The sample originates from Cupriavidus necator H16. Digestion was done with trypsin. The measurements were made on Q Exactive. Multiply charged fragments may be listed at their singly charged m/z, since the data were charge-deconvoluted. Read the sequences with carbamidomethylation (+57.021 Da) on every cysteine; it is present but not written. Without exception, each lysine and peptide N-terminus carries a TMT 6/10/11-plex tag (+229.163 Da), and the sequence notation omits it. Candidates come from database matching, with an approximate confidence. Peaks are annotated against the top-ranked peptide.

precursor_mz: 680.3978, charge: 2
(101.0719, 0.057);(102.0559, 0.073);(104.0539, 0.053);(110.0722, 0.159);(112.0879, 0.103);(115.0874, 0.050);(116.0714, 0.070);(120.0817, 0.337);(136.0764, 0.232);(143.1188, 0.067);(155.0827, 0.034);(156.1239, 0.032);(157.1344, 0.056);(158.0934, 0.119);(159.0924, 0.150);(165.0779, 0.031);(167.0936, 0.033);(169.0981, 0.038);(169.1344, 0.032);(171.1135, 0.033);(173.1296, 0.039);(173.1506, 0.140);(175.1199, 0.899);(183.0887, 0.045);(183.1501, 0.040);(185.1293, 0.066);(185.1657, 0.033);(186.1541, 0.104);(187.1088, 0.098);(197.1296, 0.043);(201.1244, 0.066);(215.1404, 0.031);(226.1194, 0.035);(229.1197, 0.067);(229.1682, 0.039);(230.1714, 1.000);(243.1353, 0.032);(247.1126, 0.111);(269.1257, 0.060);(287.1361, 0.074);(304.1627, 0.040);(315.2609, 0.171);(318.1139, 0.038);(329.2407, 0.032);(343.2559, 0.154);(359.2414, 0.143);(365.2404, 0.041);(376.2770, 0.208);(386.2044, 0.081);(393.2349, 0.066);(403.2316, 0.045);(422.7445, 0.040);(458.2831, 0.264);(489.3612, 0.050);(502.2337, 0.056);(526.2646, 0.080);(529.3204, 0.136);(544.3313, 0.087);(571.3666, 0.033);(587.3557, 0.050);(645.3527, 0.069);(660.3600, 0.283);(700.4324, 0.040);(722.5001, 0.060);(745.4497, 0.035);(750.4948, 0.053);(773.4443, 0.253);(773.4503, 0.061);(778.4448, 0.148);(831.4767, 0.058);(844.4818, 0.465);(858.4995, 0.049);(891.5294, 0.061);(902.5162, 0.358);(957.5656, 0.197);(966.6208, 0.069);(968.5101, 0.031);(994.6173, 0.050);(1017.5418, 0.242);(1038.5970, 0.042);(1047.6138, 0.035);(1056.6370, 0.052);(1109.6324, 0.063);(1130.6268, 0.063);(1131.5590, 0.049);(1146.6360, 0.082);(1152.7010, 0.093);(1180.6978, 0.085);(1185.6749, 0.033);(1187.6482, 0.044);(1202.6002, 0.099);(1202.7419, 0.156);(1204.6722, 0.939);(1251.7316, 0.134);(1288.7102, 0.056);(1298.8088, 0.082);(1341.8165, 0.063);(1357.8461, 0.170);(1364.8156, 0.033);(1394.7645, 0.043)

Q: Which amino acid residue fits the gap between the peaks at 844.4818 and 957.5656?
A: A difference of 113.0838 is observed; it matches leucine or isoleucine (L/I), residue mass 113.0841.

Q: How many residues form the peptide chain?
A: Number of residues: 10.

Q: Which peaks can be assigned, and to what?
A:
- intact tag, 230.17
- y1, 175.12
- b6, 844.48
- y8, 902.52
- b4, 660.36
- b2, 458.28
- b5, 773.44
- y9, 1017.54
- b7, 957.57
- a1, 315.26
- b1, 343.26
- b3, 529.32
- y1-NH3, 158.09
- immonium R-NH3, 112.09
- y3-NH3, 386.20
- y2-NH3, 287.14
- immonium E, 102.06
- y7, 831.48
- immonium M, 104.05
- b8, 1056.64
- y5, 587.36
- y3, 403.23
- y2, 304.16
- y6, 700.43
- int(DAM), 318.11
- a5, 745.45
- b9, 1185.67

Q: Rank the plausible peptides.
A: {"IDAMLAIVER": 0.99}

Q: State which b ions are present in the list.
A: b1, b2, b3, b4, b5, b6, b7, b8 and b9.

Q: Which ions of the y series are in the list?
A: y1, y2, y3, y5, y6, y7, y8 and y9.

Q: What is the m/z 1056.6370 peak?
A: mz=1056.6370; ion=b8; description=the first 8 residues (IDAMLAIV), charge 1+